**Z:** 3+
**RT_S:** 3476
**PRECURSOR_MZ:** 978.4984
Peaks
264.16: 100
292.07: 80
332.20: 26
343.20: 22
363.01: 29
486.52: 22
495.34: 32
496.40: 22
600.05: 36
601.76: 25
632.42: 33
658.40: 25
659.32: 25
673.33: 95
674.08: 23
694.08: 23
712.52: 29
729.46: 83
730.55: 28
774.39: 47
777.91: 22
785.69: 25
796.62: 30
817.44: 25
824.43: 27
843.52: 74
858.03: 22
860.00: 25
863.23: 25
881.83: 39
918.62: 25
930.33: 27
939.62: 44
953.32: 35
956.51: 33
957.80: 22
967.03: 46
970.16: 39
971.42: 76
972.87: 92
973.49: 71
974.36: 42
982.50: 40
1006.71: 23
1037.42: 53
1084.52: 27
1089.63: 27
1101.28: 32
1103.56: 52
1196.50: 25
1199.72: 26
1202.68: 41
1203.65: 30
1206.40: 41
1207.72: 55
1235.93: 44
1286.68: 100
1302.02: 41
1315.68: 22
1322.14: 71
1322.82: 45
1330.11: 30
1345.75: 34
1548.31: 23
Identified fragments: a2 at 264.16 | prec-H2O+++ at 972.87 | y6 at 729.46 | b2 at 292.07 | y8 at 971.42 | y7 at 843.52 | y24++ at 1322.14 | y18++ at 1037.42 | b20++ at 1103.56 | y13++ at 774.39 | y22++ at 1235.93 | b11 at 1202.68 | b23++ at 1302.02 | y24+++ at 881.83 | y10++ at 600.05 | y11 at 1345.75 | y5 at 632.42 | y4 at 495.34 | y19++ at 1101.28 | b11 13C at 1203.65 | b24++ at 1330.11 | y6 13C at 730.55 | y22+++ at 824.43 | b10 at 1089.63 | y9 at 1084.52 | y3 at 332.20 | b12++ at 658.40 | b11++ at 601.76 | b13++ at 694.08 | y8++ at 486.52 | b12 at 1315.68
Possible sequences:
1. [+57.0215]-AYATGPDKDLLLASDFNIKNPHYGQK (outside chance, 30%)
2. anything else (favoured, 70%)
Neutral mass: 2932.473 Da

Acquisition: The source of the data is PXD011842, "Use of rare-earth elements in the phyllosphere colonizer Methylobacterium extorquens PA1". The material is from Methylorubrum extorquens PA1. Proteins were proteolysed with trypsin. Fragment spectra were generated by HCD and measured on Orbitrap Fusion. Fragment m/z values are accurate only to about 0.5.